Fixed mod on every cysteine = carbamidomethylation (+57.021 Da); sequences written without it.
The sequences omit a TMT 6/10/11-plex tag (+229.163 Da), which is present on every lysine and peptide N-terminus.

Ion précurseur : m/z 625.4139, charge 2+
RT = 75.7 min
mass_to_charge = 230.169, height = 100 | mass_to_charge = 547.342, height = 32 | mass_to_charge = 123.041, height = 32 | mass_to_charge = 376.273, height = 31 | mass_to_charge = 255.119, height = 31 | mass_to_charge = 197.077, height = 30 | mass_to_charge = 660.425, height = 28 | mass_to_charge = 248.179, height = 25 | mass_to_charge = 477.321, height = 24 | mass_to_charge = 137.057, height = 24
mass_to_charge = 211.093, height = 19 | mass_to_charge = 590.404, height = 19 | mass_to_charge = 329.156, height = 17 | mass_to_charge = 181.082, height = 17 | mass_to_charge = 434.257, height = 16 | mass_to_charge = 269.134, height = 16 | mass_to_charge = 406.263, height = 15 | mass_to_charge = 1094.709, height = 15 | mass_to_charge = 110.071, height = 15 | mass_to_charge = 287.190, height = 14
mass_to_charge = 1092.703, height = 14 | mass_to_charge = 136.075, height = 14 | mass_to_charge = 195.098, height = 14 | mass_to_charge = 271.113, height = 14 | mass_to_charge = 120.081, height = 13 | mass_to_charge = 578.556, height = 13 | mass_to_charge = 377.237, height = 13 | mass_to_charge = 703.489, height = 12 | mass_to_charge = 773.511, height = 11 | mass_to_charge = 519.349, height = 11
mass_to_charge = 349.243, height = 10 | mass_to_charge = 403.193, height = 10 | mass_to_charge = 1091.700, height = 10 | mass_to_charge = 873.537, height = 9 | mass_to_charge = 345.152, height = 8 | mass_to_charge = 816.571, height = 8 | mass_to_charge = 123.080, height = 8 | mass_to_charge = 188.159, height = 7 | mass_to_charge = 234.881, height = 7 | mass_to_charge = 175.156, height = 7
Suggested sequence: GFLLLTK
ID confidence: 0.99
PTMs: only the fixed ones; Calculated monoisotopic mass: 1248.8211 Da; Precursor error: -6.3 ppm; Species: Mus musculus; Observed mass: 1248.813 Da
Identified fragments: y1 = 376.273, y2 = 477.321, y3 = 590.404, y4 = 703.489, y5 = 816.571, b1 = 287.190, b2 = 434.257, b3 = 547.342, b4 = 660.425, b5 = 773.511, a2 = 406.263, a3 = 519.349, F immonium = 120.081, intact tag = 230.169

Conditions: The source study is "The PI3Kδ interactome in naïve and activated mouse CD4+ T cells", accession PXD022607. organism=Mus musculus. The sample: material: CD4+ T cell blasts; extract: streptavidin affinity purification; mixed: p110δ-AviTag vs control pull-down, unstimulated vs TCR-stimulated. Peptides were generated by digestion with trypsin. Instrument: Q Exactive Plus, HCD.